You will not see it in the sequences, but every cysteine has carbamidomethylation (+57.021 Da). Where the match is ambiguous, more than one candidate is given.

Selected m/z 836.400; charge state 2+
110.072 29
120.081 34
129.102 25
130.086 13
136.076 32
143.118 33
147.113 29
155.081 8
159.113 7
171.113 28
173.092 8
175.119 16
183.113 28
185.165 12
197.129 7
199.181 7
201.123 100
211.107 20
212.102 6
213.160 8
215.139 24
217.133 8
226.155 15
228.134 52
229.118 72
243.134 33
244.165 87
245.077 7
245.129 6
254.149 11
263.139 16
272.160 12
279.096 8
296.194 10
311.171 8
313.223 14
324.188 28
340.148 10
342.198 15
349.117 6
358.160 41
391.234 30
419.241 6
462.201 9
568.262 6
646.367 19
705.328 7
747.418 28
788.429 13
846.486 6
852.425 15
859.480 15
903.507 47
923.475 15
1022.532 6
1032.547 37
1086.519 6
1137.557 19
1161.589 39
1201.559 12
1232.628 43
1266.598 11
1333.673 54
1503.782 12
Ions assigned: 147.113 (y(1) +K); 244.165 (y(2) +P); 391.234 (y(3) +F); 852.425 (y(7)); 923.475 (y(8) +A); 1086.519 (y(9) +Y); 1201.559 (y(10) +D); 229.118 (b(2) +EV); 342.198 (b(3) +L); 129.102 (y(1)-H2O); 130.086 (y(1)-NH3); 226.155 (y(2)-H2O); 788.429 (y(7)-CH4SO); 1022.532 (y(9)-CH4SO); 1137.557 (y(10)-CH4SO); 1266.598 (y(11)-CH4SO); 211.107 (b(2)-H2O); 324.188 (b(3)-H2O); 568.262 (b(5)-H2O); 201.123 (a(2)); 340.148 (internal LED-H2O); 349.117 (internal SM(ox)N); 358.160 (internal LED); 462.201 (internal SM(ox)NL); 120.081 (immonium F); 136.076 (immonium Y)
Ranking:
* EVLEDYASM(ox)NLFPK - 0.99
PTMs: oxidation on M9; Calculated mass: 1670.7862 Da; Explained intensity: 48%; Bonds covered: 9 of 13; Stretches of unproven order: E1-V2, S8-L11

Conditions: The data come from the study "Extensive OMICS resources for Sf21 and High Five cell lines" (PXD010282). Species listed for the study: Spodoptera frugiperda and Trichoplusia ni. Sample details: strain: Sf21; material: cells; extract: tryptic peptides, high pH reversed-phase prefractionated; method: MaxQuant Andromeda peak list, HCD FTMS. The enzyme used for digestion was trypsin. Charge deconvolution was applied to those fragments whose charge was readable.